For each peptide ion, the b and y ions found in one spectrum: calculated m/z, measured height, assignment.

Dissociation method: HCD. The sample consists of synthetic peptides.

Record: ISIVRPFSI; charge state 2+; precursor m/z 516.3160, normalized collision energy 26
(132.102, 8) (y1);(201.123, 42) (b2);(219.134, 11) (y2);(314.207, 5) (b3);(407.253, 2) (b7(2+))
(413.276, 2) (b4);(416.258, 11) (y7(2+));(450.769, 7) (b8(2+));(459.774, 2) (y8(2+));(463.255, 11) (y4)
(569.377, 15) (b5);(619.356, 27) (y5);(718.425, 67) (y6);(813.498, 12) (b7);(831.509, 82) (y7)
(900.530, 18) (b8);(918.541, 100) (y8)

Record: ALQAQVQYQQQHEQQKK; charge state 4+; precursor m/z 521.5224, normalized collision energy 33
(147.113, 12) (y1);(185.128, 25) (b2);(275.208, 9) (y2);(313.187, 27) (b3);(384.224, 22) (b4)
(399.217, 4) (y6(2+));(403.266, 4) (y3);(448.893, 3) (y10(3+));(463.246, 3) (y7(2+));(512.283, 24) (b5)
(527.275, 11) (y8(2+));(531.325, 6) (y4);(591.305, 17) (y9(2+));(611.351, 10) (b6);(660.367, 9) (y5)
(672.836, 100) (y10(2+));(736.866, 29) (y11(2+));(739.410, 3) (b7);(786.400, 21) (y12(2+));(797.426, 14) (y6)
(850.429, 4) (y13(2+));(885.948, 4) (y14(2+));(1053.544, 6) (y8);(1344.666, 2) (y10)

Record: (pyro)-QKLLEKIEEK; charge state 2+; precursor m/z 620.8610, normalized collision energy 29
(147.113, 51) (y1);(240.134, 99) (b2);(276.155, 84) (y2);(353.218, 100) (b3);(405.198, 30) (y3)
(444.755, 5) (y7(2+));(466.302, 59) (b4);(501.298, 37) (y8(2+));(518.282, 38) (y4);(547.808, 8) (b9(2+))
(565.345, 3) (y9(2+));(595.345, 33) (b5);(646.377, 81) (y5);(723.440, 18) (b6);(775.420, 96) (y6)
(836.524, 25) (b7);(888.504, 79) (y7);(965.567, 65) (b8);(1001.588, 43) (y8);(1094.609, 41) (b9)

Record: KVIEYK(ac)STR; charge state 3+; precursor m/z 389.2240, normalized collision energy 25
(175.119, 6) (y1);(182.103, 1) (y3(2+));(228.171, 2) (b2);(267.156, 8) (y4(2+));(276.167, 9) (y2)
(341.255, 7) (b3);(348.687, 8) (y5(2+));(363.199, 100) (y3);(470.297, 13) (b4);(533.304, 23) (y4)
(633.361, 12) (b5);(696.367, 4) (y5);(825.410, 2) (y6)

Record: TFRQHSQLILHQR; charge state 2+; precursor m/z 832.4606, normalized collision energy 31
(175.119, 100) (y1);(303.178, 19) (y2);(405.224, 45) (b3);(440.236, 29) (y3);(553.320, 25) (y4)
(666.405, 11) (y5);(681.375, 16) (b11(2+));(745.405, 22) (b12(2+));(994.579, 33) (y8);(1111.601, 21) (b9)
(1131.638, 25) (y9);(1224.685, 22) (b10);(1259.697, 40) (y10);(1361.744, 11) (b11);(1489.802, 18) (b12)

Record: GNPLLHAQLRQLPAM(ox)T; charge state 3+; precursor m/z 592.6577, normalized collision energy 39
(120.066, 100) (y1);(172.072, 99) (b2);(267.101, 46) (y2);(269.124, 72) (b3);(338.138, 7) (y3)
(382.208, 36) (b4);(435.191, 21) (y4);(472.769, 22) (b9(2+));(495.293, 24) (b5);(550.820, 19) (b10(2+))
(614.849, 51) (b11(2+));(632.352, 14) (b6);(671.391, 29) (b12(2+));(703.389, 12) (b7);(719.917, 11) (b13(2+))
(755.436, 12) (b14(2+));(831.447, 11) (b8);(944.531, 10) (b9);(945.519, 8) (y8);(1144.614, 8) (y10)

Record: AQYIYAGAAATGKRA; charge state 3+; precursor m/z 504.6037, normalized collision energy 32
(200.103, 100) (b2);(246.156, 3) (y2);(266.664, 3) (y5(2+));(302.182, 6) (y6(2+));(337.701, 5) (y7(2+))
(363.166, 30) (b3);(373.219, 5) (y8(2+));(401.730, 31) (y9(2+));(431.272, 12) (y4);(437.249, 46) (y10(2+))
(476.250, 4) (b4);(518.780, 83) (y11(2+));(532.320, 24) (y5);(575.322, 28) (y12(2+));(603.357, 39) (y6)
(639.314, 3) (b5);(656.854, 30) (y13(2+));(674.394, 43) (y7);(745.432, 16) (y8);(802.453, 68) (y9)
(873.490, 54) (y10);(1036.553, 53) (y11)